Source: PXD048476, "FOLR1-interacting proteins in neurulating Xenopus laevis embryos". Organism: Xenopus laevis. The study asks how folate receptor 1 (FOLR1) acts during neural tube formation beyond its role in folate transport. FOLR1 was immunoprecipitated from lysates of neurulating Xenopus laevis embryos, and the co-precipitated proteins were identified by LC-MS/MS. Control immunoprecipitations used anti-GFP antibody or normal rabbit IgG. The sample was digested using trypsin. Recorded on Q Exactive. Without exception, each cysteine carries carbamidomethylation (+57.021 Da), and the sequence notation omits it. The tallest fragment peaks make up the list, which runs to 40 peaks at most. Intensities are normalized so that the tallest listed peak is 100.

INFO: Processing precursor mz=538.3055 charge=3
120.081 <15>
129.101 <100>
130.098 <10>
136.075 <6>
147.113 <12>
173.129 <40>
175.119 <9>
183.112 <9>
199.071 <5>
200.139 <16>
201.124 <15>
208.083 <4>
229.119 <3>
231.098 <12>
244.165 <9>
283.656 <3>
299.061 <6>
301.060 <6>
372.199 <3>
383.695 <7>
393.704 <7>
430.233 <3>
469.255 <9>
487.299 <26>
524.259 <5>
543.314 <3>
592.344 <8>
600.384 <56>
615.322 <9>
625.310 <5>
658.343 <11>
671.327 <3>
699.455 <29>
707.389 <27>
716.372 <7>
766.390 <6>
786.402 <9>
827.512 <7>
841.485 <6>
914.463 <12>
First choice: AKTELDQQVLSRPK - 0.99
Molecular formula: C69H121N21O23 | Calculated mass: 1611.8944 Da | Error: +0.2 ppm | Backbone bonds with an ion: 10 of 13
Fragment ions: {"y1": 147.11, "y2": 244.17, "y4": 487.30, "y5": 600.38, "y6": 699.46, "y7": 827.51, "y10²⁺": 592.34, "y12²⁺": 707.39, "b2": 200.14, "b4": 430.23, "b5": 543.31, "b6": 658.34, "b7": 786.40, "b7²⁺": 393.70, "b8": 914.46, "y1-H2O": 129.10, "b2-NH3": 183.11, "int LS-CO": 173.13, "int LS": 201.12, "int LD": 229.12, "int TE": 231.10}